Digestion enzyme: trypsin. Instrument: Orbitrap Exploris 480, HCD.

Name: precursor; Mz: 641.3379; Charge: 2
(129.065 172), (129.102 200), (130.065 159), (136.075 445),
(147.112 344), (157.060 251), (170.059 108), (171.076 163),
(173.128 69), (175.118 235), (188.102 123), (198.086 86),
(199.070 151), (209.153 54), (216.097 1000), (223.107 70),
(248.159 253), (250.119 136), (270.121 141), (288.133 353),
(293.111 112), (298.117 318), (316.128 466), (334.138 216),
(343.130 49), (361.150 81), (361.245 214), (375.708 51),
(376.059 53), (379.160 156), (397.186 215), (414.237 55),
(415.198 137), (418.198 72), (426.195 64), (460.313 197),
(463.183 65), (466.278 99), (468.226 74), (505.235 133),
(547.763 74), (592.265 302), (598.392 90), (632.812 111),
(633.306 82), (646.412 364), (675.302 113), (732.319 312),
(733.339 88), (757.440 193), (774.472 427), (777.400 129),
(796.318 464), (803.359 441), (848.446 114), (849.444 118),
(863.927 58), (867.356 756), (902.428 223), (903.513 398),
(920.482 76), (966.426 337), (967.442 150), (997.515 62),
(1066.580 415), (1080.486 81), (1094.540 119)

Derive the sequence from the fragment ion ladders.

The precursor appears at m/z 641.3379 with charge 2+; its neutral mass is 1280.661 Da.

Reading from the C-terminal end, the y series starts at water plus a proton (19.018):
y1 147.112: +128.094 = K
y2 248.159: +101.047 = T
y3 361.245: +113.086 = L/I
y4 460.313: +99.068 = V
y(n) 646.412: +186.099 = a gap that may be W, or S + V (this step gives no order)
y(n) 774.472: +128.060 = Q
y(n) 903.513: +129.041 = E
y(n) 1066.580: +163.067 = Y
Step from the final y ion to the whole peptide (MH+): 215.09 = a gap that may be N + T, or Q + S (this step gives no order)

b ladder, starting at 1.007 for a proton, read from the N-terminus:
b2 216.097: +215.090 = a gap that may be N + T, or Q + S (this step gives no order)
b3 379.160: +163.063 = Y

Sequence with mass gaps: <215.090>YEQ<186.099>VLTK. Each L may be isoleucine.

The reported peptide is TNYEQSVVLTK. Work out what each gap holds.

215.090 Da is TN, whose residues add up to 215.091.
186.099 Da is SV, whose residues add up to 186.100.
The whole peptide comes to 1280.661 Da, against 1280.661 measured.

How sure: very high
Fragment annotation: 129.102: y1-18; 136.075: immonium Y; 147.112: y1; 188.102: a2; 198.086: b2-18; 199.070: b2-17; 216.097: b2; 248.159: y2; 361.150: b3-18; 361.245: y3; 379.160: b3; 414.237: internal-QSVV; 460.313: y4; 646.412: y6; 757.440: y7-17; 774.472: y7; 903.513: y8; 1066.580: y9